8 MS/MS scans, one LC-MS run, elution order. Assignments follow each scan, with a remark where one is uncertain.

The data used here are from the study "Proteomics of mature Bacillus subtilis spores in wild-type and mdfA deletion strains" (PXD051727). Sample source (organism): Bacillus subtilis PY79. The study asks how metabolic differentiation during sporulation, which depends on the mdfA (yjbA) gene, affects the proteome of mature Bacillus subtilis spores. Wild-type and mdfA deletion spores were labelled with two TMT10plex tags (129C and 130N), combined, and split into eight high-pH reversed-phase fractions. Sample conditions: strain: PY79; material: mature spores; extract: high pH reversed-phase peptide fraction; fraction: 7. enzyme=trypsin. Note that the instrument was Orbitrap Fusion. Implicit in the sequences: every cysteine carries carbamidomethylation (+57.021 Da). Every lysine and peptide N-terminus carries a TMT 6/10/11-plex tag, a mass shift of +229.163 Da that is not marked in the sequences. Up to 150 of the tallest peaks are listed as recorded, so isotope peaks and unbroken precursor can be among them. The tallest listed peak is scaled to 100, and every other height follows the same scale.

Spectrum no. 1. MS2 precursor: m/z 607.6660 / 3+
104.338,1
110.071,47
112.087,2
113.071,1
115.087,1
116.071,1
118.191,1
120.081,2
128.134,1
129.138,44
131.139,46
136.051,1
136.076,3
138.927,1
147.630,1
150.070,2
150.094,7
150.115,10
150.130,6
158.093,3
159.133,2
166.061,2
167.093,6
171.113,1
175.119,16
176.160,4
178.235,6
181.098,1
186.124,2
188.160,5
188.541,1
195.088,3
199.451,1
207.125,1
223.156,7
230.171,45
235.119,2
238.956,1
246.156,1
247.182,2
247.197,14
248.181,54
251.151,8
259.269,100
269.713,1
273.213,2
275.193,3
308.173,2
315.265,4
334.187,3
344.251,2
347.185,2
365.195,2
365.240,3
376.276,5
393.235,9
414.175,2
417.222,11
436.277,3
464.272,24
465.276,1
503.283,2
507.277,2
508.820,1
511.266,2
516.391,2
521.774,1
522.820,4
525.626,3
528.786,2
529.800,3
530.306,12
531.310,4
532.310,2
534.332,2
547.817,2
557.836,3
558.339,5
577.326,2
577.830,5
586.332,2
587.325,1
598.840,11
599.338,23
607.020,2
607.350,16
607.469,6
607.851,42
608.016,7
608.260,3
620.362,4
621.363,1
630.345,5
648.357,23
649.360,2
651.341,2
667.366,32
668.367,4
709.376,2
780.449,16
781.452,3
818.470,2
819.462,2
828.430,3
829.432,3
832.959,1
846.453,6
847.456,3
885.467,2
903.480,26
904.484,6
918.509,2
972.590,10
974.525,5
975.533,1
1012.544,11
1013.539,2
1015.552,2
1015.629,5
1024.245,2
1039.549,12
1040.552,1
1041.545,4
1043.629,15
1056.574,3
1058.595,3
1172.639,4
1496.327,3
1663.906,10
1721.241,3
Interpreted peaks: Imm-H 110.071, Imm-R-NH3 112.087, reporter ion 128.134, reporter ion 129.138, reporter ion 131.139, Imm-Y 136.076, y1-NH3 158.093, y1 175.119, intact tag 230.171, y2 246.156, internal GHL 308.173, y6++ 334.187, a1 365.240, b1 393.235, y4 417.222, a2 436.277, b2 464.272, b2 13C 465.276, y5 530.306, y5 13C 531.310, y5 13C2 532.310, a4 620.362, a4 13C 621.363, b4 648.357, b4 13C 649.360, y6 667.366, y6 13C 668.367, y7 780.449, y7 13C 781.452, b6 846.453, b6 13C 847.456, b7-H2O 885.467, b7 903.480, b7 13C 904.484, y9 974.525, y9 13C 975.533, y11 1172.639
Sequence: YAPSPTGHLHIGNAR as its M+1 isotope - 99%
Intensity explained: 44%; Protein match: Glutamate--tRNA ligase (gltX, P22250); Protein positions: 9-23

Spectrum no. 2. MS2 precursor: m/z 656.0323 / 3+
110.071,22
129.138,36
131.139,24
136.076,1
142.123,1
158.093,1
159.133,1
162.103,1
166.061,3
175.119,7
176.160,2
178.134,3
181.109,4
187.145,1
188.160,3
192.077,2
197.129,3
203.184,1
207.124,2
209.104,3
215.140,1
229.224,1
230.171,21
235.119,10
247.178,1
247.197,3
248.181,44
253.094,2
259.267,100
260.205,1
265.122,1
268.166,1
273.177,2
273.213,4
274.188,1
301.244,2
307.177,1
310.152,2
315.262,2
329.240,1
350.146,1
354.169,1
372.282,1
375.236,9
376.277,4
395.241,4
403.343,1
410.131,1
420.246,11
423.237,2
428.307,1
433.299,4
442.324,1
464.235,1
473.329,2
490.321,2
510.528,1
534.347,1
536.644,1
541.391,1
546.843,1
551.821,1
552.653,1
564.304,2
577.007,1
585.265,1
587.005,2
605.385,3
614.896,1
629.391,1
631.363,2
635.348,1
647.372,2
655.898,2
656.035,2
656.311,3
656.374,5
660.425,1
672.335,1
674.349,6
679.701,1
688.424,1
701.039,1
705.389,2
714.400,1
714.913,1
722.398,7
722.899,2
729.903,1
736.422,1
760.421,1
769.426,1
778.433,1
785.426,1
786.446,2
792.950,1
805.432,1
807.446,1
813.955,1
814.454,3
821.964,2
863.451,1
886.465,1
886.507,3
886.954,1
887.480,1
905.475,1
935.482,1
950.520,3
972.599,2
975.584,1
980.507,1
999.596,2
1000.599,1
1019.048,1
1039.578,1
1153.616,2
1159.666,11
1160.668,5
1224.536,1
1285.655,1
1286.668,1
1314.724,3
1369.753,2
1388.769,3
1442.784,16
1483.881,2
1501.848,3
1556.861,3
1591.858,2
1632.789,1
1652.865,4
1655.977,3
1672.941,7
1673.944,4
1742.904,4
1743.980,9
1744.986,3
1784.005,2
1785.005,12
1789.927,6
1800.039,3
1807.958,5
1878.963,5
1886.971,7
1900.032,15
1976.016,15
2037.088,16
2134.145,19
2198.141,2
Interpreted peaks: no ion series assigned
Sequence: unidentified

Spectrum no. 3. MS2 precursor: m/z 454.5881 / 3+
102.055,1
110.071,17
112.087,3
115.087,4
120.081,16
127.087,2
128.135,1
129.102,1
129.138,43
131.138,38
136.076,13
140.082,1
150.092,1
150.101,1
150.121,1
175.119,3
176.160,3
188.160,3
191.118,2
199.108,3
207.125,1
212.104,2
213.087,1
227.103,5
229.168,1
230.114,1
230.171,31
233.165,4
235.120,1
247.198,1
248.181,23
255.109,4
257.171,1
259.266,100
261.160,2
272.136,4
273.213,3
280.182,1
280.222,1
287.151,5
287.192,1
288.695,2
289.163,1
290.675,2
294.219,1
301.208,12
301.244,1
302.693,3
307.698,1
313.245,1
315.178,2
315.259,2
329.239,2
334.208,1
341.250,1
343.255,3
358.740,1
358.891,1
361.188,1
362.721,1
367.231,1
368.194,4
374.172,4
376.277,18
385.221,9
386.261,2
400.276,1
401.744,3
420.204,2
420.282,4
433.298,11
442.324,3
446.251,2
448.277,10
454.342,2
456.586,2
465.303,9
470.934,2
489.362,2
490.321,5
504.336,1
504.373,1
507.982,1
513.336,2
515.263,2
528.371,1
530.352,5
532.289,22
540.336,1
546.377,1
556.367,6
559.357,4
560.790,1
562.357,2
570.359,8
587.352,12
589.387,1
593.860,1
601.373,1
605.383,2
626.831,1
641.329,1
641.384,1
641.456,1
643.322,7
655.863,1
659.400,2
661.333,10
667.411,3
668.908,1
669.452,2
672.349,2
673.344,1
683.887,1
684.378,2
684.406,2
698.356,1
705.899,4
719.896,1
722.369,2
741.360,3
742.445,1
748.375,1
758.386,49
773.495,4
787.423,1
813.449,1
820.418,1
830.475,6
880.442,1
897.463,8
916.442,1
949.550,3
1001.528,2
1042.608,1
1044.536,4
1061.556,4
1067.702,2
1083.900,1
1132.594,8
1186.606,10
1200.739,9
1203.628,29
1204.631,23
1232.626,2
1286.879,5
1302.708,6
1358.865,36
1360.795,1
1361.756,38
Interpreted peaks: Imm-E 102.055, Imm-R-NH3 112.087, Imm-F 120.081, reporter ion 128.135, reporter ion 129.138, reporter ion 131.138, y1 175.119, intact tag 230.171, y2-NH3 255.109, y2 272.136, a1 273.213, b1 301.208, b3++ 302.693, y3-NH3 368.194, internal PEF 374.172, y3 385.221, a2 420.282, b2 448.277, y4-NH3 515.263, y4 532.289, b3-NH3 587.352, y5-H2O 643.322, y5 661.333, b4-NH3 684.406, y6-NH3 741.360, y6 758.386, b5-NH3 813.449, b5 830.475, y7-NH3 897.463, y8-NH3 1044.536, y8 1061.556, precursor 1361.756
Sequence: AFRPEFIN[-17.0265]R - 75%; or something else - 25%

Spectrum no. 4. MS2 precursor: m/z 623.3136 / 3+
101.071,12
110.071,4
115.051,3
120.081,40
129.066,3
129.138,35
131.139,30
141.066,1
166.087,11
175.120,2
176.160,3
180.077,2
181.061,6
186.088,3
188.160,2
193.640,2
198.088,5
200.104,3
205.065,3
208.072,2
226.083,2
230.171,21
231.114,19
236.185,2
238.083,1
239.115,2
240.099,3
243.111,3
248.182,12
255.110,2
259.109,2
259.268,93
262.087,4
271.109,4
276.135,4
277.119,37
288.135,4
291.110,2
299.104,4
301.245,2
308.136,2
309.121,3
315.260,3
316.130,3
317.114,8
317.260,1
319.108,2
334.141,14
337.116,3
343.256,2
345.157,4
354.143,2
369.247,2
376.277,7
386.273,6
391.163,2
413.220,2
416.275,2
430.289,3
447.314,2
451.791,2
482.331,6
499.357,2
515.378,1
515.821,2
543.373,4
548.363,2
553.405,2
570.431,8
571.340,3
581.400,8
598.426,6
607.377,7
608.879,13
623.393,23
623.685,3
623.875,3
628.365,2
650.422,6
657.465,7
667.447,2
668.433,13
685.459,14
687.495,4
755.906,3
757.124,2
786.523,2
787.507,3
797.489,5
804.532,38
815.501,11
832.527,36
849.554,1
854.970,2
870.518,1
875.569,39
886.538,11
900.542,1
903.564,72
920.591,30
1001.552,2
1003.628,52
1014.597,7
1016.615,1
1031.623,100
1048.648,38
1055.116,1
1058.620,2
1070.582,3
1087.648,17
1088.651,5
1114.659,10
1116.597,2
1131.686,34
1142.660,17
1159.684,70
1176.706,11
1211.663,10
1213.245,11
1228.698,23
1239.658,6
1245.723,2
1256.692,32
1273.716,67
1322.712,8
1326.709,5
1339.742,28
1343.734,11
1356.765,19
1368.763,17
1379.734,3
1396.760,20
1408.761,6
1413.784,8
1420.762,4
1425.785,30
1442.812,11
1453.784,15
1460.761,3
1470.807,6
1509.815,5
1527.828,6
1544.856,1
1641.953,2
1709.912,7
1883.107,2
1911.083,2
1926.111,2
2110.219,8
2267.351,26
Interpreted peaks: Imm-Q 101.071, internal GG 115.051, Imm-F 120.081, reporter ion 129.138, reporter ion 131.139, y1 166.087, b1++ 193.640, internal AQ 200.104, internal M[+15.9949]G 205.065, internal GGQ[-17.0265] 226.083, intact tag 230.171, internal QN 243.111, y2-H2O 259.109, internal NM[+15.9949] 262.087, y2 277.119, y3-H2O 316.130, y3-NH3 317.114, internal NM[+15.9949]G 319.108, y3 334.141, b1 386.273, y4 391.163, b2-NH3 482.331, b2 499.357, a3 570.431, b8-H2O++ 571.340, b3-NH3 581.400, b3 598.426, b9-H2O++ 628.365, a4 657.465, b4-H2O 667.447, b4-NH3 668.433, b4 685.459, a5 804.532, b5-NH3 815.501, b5 832.527, a6 875.569, b6-NH3 886.538, b6 903.564, a7 1003.628, b7-NH3 1014.597, b7 1031.623, a8 1131.686, b8-NH3 1142.660, b8 1159.684, a9 1245.723, b9-NH3 1256.692, b9 1273.716, b10-CH4SO 1356.765, b11-CH4SO 1413.784, b10 1420.762, b11-NH3 1460.761, b12-CH4SO 1470.807, b13-CH4SO 1527.828
Sequence: RLVSFAQQNM[+15.9949]GGGQ[-17.0265]F - 35%; or RLVSFAQQN[-17.0265]M[+15.9949]GGGQF - 5%; or something else - 60%
Localization is not certain.

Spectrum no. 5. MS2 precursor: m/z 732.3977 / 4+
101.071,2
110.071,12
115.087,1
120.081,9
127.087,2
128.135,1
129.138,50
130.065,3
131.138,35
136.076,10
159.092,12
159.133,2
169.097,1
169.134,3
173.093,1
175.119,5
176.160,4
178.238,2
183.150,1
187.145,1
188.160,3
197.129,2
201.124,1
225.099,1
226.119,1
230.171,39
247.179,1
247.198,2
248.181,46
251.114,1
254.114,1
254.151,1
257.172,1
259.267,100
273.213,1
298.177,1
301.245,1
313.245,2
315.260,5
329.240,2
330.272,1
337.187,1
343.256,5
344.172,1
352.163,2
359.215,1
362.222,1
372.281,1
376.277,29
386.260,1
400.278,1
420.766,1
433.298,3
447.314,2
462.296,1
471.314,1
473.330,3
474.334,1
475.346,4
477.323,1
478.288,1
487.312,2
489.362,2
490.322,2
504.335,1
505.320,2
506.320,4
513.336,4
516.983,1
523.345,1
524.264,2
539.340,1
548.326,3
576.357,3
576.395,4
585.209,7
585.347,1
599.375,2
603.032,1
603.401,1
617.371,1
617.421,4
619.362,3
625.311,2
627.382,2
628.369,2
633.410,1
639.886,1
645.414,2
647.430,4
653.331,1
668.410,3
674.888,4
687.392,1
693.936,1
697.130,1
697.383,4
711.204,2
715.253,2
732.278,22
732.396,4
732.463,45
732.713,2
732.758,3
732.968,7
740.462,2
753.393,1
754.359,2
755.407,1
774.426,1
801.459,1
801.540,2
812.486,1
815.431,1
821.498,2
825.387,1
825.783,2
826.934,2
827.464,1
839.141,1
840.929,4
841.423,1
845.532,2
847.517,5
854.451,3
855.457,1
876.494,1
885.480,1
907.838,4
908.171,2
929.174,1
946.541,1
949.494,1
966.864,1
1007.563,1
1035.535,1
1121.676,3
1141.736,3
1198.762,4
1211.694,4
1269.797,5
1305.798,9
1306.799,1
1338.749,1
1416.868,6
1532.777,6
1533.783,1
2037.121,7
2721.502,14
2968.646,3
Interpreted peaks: Imm-Q 101.071, Imm-F 120.081, reporter ion 128.135, reporter ion 129.138, reporter ion 131.138, Imm-W 159.092, intact tag 230.171, a1 273.213, a2 372.281, y1 376.277, b2 400.278, b3 471.314, y3 548.326, b4 599.375, y4 619.362, b11-H2O++ 812.486, b11++ 821.498, b8 1269.797, b9 1416.868
Sequence: AVAQALKEFPQMNSM[+15.9949]WAGDK as its M+1 isotope - 40%; or AVAQALKEFPQM[+15.9949]NSMWAGDK as its M+1 isotope - 25%; or AVAQALKEFPQMNSMW[+15.9949]AGDK as its M+1 isotope - 5%; or something else - 30%
Localization is not certain.

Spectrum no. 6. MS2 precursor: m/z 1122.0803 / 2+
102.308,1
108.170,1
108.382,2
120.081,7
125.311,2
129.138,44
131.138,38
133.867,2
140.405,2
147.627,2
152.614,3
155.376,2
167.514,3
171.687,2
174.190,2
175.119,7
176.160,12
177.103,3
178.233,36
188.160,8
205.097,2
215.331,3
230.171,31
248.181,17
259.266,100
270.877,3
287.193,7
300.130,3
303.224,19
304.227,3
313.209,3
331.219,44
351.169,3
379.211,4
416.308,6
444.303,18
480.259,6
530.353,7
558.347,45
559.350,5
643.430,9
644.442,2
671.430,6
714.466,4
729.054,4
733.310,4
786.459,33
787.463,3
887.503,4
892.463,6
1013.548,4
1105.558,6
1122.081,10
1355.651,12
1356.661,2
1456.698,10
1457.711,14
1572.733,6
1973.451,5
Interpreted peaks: Imm-F 120.081, reporter ion 129.138, reporter ion 131.138, y1 175.119, internal FG-CO 177.103, internal FG 205.097, intact tag 230.171, internal GNQ 300.130, a1 303.224, a1 13C 304.227, b1 331.219, y3 379.211, a2 416.308, b2 444.303, y4 480.259, a3 530.353, b3 558.347, b3 13C 559.350, b4 671.430, b5 786.459, b5 13C 787.463, b6 887.503, y8 892.463, y12 1355.651, y12 13C 1356.661, y13 1456.698, y13 13C 1457.711
Sequence: TINIDTGCVFGNQLTGFR as its M+1 isotope - 99%
Intensity explained: 59%; Protein match: Bis(5'-nucleosyl)-tetraphosphatase PrpE [asymmetrical] (prpE, O31614); Protein positions: 204-221

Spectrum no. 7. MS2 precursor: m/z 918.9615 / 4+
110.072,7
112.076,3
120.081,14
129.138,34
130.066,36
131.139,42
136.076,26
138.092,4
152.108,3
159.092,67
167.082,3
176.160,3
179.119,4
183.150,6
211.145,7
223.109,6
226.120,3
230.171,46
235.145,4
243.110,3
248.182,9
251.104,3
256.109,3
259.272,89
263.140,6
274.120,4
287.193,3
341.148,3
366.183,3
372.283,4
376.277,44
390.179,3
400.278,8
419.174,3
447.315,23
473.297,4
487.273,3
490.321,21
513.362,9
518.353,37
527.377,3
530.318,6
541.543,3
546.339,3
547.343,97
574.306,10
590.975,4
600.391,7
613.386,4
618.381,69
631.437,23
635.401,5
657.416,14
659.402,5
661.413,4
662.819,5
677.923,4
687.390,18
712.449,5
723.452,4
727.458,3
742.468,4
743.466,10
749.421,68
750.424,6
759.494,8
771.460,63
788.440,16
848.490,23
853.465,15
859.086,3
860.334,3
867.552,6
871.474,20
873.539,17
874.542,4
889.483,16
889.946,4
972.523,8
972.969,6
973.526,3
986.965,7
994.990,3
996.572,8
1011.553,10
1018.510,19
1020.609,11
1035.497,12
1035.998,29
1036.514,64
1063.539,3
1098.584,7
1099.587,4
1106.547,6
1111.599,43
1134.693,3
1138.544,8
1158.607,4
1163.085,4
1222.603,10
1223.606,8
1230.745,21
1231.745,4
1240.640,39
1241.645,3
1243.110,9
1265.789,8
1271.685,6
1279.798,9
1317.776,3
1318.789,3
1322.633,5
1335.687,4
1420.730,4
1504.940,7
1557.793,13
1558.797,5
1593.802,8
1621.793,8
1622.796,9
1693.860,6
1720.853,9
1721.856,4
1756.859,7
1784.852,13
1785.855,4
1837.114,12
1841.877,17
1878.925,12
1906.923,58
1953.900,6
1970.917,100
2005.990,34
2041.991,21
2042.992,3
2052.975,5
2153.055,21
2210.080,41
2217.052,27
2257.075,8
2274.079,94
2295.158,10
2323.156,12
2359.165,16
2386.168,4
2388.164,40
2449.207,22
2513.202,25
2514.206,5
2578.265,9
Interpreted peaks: Imm-H 110.072, Imm-F 120.081, reporter ion 129.138, reporter ion 131.139, Imm-Y 136.076, Imm-W 159.092, internal SY-CO 223.109, internal PQ 226.120, intact tag 230.171, internal YV-CO 235.145, internal AGN 243.110, internal SY 251.104, internal WS-H2O 256.109, internal YV 263.140, internal WS 274.120, b1 287.193, internal PQD 341.148, a2 372.283, y1 376.277, b2 400.278, y2-NH3 473.297, y2 490.321, b3 513.362, y3-NH3 530.318, y3 547.343, b4 600.391, y4 618.381, b5 657.416, a6 743.466, y5 749.421, y5 13C 750.424, b6 771.460, y6 848.490, b8 996.572, y7 1011.553, b17++ 1035.497, b17++ 13C 1035.998, y8 1098.584, y8 13C 1099.587, b9 1111.599, b10 1240.640, b10 13C 1241.645, b12-CH4SO 1420.730, b13-CH4SO 1557.793, b13-CH4SO 13C 1558.797, a13 1593.802, b13 1621.793, b13 13C 1622.796, b14-CH4SO 1720.853, b14-CH4SO 13C 1721.856, a14 1756.859, b14 1784.852, b14 13C 1785.855, b15 1841.877, b16-CH4SO 1906.923, b16-NH3 1953.900, b16 1970.917, b17-CH4SO 2005.990, b17-NH3 2052.975, b18-CH4SO 2153.055, b19-CH4SO 2210.080, b18 2217.052, b19 2274.079, b20-CH4SO 2323.156
Sequence: GILSGNPQDEPM[+15.9949]HYGEVFGLWSYVMAGNK as its M+2 isotope - 90%
Intensity explained: 61%; Protein match: Uncharacterized protein YvdQ (yvdQ, O06998); Protein positions: 2-30

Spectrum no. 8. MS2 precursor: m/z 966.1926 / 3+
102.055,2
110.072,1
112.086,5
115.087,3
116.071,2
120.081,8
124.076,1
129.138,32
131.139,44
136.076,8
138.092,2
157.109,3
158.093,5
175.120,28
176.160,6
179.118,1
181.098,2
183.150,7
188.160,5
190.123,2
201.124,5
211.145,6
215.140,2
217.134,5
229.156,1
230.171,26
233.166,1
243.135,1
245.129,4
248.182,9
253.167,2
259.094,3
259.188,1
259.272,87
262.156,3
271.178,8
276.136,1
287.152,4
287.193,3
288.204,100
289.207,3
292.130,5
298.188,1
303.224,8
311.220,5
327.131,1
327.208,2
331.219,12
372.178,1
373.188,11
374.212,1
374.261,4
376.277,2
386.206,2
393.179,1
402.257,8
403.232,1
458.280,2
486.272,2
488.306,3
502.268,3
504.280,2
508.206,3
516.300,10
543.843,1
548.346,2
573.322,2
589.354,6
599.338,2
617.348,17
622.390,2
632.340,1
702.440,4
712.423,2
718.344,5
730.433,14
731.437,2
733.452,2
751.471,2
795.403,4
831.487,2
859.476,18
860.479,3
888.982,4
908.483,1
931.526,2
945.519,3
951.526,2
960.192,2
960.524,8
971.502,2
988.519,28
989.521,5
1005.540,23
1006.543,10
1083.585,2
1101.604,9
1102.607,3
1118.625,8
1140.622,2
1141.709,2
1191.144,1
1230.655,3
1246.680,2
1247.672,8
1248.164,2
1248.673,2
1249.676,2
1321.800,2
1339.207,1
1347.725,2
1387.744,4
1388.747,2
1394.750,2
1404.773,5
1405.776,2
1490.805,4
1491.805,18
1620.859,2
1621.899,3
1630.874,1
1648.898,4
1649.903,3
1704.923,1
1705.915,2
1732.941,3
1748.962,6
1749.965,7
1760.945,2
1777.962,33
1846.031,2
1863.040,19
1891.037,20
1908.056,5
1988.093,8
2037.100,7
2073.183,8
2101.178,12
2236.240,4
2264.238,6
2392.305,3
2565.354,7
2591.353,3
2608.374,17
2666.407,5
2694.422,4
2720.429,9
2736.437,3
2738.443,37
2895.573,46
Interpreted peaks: Imm-E 102.055, Imm-R-NH3 112.086, Imm-F 120.081, reporter ion 129.138, reporter ion 131.139, Imm-Y 136.076, y1-H2O 157.109, y1-NH3 158.093, y1 175.120, internal IP-CO 183.150, internal IP 211.145, internal TL 215.140, internal PF-CO 217.134, intact tag 230.171, internal LE 243.135, internal PF 245.129, internal EE 259.094, y2-NH3 271.178, y2 288.204, y2 13C 289.207, internal YQ 292.130, a1 303.224, b1 331.219, internal LEE 372.178, internal PIY 374.212, a2 374.261, y3-NH3 386.206, internal YQT 393.179, b2 402.257, y3 403.232, y4-H2O 486.272, a3 488.306, internal PIYQ 502.268, y4 504.280, internal YQTD 508.206, b3 516.300, a4 589.354, b4-H2O 599.338, b4 617.348, y5 632.340, a5 702.440, b5-H2O 712.423, internal PIYQTD 718.344, b5 730.433, b5 13C 731.437, y6 795.403, a6 831.487, b6 859.476, b6 13C 860.479, y14-H2O++ 888.982, y7 908.483, y15-H2O++ 945.519, precursor-NH3+++ 960.192, a7 960.524, b7-NH3 971.502, b7 988.519, b7 13C 989.521, y8 1005.540, y8 13C 1006.543, b8 1101.604, b8 13C 1102.607, y9 1118.625, b9-H2O 1230.655, y10 1247.672, y10 13C 1248.673, y10 13C2 1249.676, b10-NH3 1387.744, b10-NH3 13C 1388.747, y11 1394.750, b10 1404.773, b10 13C 1405.776, y12 1491.805, b12-H2O 1630.874, b12 1648.898, b12 13C 1649.903, a14 1863.040, b14 1891.037, y15 1908.056, b15 1988.093, y16 2037.100, b16 2101.178, a17 2236.240, b17 2264.238, b18 2392.305, y21 2565.354, b20-NH3 2591.353, b20 2608.374, precursor 2895.573
Sequence: TANTLEELFRPFQ[+0.9840]IPIYQTDIR as its M+1 isotope - 80%; or TANTLEELFRPFQIPIYQTDIR as its M+2 isotope - 10%
The extra dalton could be deamidation or an isotope peak.
Protein match: UDP-glucose 6-dehydrogenase YwqF (ywqF, P96718); Protein positions: 177-198